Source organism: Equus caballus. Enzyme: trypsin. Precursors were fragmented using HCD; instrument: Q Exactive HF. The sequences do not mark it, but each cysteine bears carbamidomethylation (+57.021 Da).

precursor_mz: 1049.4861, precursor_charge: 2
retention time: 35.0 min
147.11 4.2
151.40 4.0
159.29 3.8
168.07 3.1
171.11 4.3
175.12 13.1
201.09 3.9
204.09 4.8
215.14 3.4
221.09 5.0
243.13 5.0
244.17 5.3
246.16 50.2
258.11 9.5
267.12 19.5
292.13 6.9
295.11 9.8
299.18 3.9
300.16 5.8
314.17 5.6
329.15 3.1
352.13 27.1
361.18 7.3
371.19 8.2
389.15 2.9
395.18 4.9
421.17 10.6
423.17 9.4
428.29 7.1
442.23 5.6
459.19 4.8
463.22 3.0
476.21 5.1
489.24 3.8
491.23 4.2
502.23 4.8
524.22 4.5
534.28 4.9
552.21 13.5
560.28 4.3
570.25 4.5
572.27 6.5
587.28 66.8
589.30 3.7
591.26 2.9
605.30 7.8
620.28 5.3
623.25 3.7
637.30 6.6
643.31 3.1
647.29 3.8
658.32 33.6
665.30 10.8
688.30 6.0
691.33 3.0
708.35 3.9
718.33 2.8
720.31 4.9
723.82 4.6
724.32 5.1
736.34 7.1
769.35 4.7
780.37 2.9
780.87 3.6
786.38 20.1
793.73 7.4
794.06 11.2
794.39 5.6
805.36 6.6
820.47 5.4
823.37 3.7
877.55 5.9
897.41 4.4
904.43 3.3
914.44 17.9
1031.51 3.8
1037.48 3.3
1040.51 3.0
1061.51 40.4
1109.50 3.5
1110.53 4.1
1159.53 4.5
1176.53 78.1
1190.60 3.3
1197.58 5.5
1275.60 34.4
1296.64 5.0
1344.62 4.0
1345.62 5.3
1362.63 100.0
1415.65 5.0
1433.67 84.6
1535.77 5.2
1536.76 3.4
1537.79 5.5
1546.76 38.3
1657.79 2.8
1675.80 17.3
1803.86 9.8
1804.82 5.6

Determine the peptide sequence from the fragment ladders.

Precursor m/z 1049.4861 at 2+ works out to 2096.958 Da neutral mass.

y ions: C-terminus first, starting mass water plus a proton (19.018):
y1 175.12: +156.10 = R
y2 246.16: +71.04 = A
y3 361.18: +115.02 = D
y5 587.28: +226.10 = a gap consistent with E + P
y6 658.32: +71.04 = A
y7 786.38: +128.06 = Q
y8 914.44: +128.06 = Q
y9 1061.51: +147.07 = F
y10 1176.53: +115.02 = D
y11 1275.60: +99.07 = V
y12 1362.63: +87.03 = S
y13 1433.67: +71.04 = A
y14 1546.76: +113.09 = L/I
y15 1675.80: +129.04 = E
y? 1803.86: +128.06 = a gap consistent with Q, or A + G
Last y ion to whole peptide (MH+): 294.10 = a gap consistent with F + M(+15.99), or M + Y

b series | from N-terminus | start H+ (1.007):
b2 295.11: +294.10 = a gap consistent with F + M(+15.99), or M + Y
b3 352.13: +57.02 = G
b4 423.17: +71.04 = A
b5 552.21: +129.04 = E
b6 665.30: +113.09 = L/I
b7 736.34: +71.04 = A
b8 823.37: +87.03 = S

What the steps support is [294.10]GAELASVDFQQA[226.10]DAR; they leave the rest open. L stands for leucine or isoleucine, which have the same mass.

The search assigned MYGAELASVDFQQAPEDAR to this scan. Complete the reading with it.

The gap of 294.10 is MY, calculated 294.104.
The gap of 226.10 is PE, calculated 226.095.
Whole peptide: calculated 2096.947 Da, measured 2096.958.

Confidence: near certain
Identified fragments: 175.12 = y1, 201.09 = internal AE, 215.14 = internal EL-CO, 221.09 = internal YG, 243.13 = internal EL, 246.16 = y2, 258.11 = internal GAE, 267.12 = a2, 292.13 = internal YGA, 295.11 = b2, 314.17 = internal AEL, 352.13 = b3, 361.18 = y3, 371.19 = internal GAEL, 395.18 = a4, 421.17 = internal YGAE, 423.17 = b4, 524.22 = a5, 552.21 = b5, 570.25 = y5-NH3, 587.28 = y5, 637.30 = a6, 647.29 = b6-H2O, 658.32 = y6, 665.30 = b6, 708.35 = a7, 718.33 = b7-H2O, 736.34 = b7, 769.35 = y7-NH3, 786.38 = y7, 805.36 = b8-H2O, 823.37 = b8, 897.41 = y8-NH3, 904.43 = b9-H2O, 914.44 = y8, 1061.51 = y9, 1176.53 = y10, 1275.60 = y11, 1344.62 = y12-H2O, 1345.62 = y12-H2O isotope, 1362.63 = y12, 1415.65 = y13-H2O, 1433.67 = y13, 1546.76 = y14, 1657.79 = y15-H2O, 1675.80 = y15, 1803.86 = y17